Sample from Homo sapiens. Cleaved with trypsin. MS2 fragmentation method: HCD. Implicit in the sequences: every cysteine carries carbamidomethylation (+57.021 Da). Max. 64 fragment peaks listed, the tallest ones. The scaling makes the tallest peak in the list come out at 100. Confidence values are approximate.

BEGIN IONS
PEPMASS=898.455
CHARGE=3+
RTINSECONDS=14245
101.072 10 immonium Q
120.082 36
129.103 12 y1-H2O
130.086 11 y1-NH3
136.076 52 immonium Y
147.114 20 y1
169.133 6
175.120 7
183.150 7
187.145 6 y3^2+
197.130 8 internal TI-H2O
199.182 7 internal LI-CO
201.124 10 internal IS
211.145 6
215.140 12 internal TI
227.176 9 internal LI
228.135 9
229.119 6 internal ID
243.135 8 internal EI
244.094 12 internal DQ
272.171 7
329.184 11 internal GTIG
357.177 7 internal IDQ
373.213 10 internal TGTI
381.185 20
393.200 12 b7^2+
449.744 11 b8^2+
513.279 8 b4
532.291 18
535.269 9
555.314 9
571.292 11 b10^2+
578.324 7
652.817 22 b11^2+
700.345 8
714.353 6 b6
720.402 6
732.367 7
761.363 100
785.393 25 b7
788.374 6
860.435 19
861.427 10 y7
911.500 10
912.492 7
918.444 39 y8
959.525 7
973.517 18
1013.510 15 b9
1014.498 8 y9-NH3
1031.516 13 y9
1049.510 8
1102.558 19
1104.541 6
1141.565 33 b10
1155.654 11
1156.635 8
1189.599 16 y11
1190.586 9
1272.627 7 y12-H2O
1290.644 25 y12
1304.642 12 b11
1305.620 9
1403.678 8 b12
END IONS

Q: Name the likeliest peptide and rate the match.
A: (+43.01)-RAEISNAIDQYVTGTIGEDEDLIK (confidence 99%)

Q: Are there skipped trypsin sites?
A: The missed-cleavage count is 1, with no cut after R1.